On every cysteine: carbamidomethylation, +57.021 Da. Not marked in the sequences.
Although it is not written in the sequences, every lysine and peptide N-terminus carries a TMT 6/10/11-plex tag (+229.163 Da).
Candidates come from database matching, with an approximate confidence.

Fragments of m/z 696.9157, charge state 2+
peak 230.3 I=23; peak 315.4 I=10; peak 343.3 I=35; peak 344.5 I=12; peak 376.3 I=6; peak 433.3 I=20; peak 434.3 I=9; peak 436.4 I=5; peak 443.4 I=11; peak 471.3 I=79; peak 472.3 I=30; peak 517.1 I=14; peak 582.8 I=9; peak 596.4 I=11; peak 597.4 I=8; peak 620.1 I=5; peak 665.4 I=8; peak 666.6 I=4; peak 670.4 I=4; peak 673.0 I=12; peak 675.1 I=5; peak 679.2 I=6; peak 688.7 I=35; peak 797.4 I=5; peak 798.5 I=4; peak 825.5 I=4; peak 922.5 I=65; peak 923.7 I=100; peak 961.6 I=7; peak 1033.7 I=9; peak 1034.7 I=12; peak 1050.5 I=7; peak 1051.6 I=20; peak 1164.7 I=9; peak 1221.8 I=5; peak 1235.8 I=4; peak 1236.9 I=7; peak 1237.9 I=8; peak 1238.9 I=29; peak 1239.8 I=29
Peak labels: b2 471.3 | y6 922.5 | b1 343.3 | b2+i 472.3 | y2 433.3 | y3 596.4 | a2 443.4 | a1 315.4 | y7-NH3 1033.7 | y7 1050.5 | y1 376.3 | b5 797.4 | y5 825.5
First choice: LQPQTYGK
Est. probability: 0.99
Modified residues: only the fixed ones
Monoisotopic mass: 1391.8178 Da
Matched intensity: 43%
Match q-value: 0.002
Protein match: Nucleolar complex protein 4 (PAPYR_1605, A0ABQ8URZ4)
Position in protein: 188-195
Taxon: Paratrimastix pyriformis

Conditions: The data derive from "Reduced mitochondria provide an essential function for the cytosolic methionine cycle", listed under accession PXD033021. The sample was obtained from Paratrimastix pyriformis. Conditions of this sample: material: cells; tmt channels: differential centrifugation subcellular fractions (LOPIT). Enzyme used for proteolysis: trypsin. MS instrument: Orbitrap Fusion | fragmentation: CID. Expect fragment mass errors of up to 0.5 m/z.